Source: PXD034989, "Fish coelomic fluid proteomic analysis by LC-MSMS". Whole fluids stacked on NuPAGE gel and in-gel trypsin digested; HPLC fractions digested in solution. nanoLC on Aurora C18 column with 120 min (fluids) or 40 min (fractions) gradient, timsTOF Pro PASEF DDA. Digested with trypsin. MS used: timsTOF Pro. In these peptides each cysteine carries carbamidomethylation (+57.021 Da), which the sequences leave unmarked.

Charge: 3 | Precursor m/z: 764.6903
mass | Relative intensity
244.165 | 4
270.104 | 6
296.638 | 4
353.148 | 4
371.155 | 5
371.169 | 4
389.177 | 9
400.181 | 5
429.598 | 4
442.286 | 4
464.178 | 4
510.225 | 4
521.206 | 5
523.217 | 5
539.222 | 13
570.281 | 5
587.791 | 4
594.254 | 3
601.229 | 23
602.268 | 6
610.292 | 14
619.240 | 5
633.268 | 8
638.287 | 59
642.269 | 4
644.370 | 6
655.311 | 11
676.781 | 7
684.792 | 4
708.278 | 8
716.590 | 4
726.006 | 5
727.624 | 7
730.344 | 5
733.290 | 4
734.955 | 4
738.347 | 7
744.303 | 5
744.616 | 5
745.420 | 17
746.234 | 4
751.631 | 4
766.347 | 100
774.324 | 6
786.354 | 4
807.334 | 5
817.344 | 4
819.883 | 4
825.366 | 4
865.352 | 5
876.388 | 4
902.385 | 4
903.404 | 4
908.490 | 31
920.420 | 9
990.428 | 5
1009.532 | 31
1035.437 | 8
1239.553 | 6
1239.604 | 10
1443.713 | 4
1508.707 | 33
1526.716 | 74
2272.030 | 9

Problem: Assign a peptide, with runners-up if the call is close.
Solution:
1. THQDGVQPGDTM[+15.9949]TYTWTIPK 0.99

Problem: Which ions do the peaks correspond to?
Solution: 244.17 [y_2], 644.37 [y_5], 745.42 [y_6], 908.49 [y_7], 1009.53 [y_8], 1526.72 [y_13], 539.22 [b_5], 638.29 [b_6], 766.35 [b_7], 920.42 [b_9], 1035.44 [b_10], 642.27 [b_12^2], 774.32 [b_14^2], 1239.60 [y_10-H2O], 1508.71 [y_13-H2O], 521.21 [b_5-H2O], 633.27 [b_12-H2O^2], 610.29 [a_6], 738.35 [a_7], 371.16 [int PGDT], 400.18 [int QDGV], 619.24 [int PGDTM[+15.9949]T]

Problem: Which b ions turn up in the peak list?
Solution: b5, b6, b7, b9, b10, b12 and b14.

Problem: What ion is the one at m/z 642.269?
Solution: m/z: 642.269 | Ion: b_12^2 | Description: the first 12 residues (THQDGVQPGDTM), charge 2+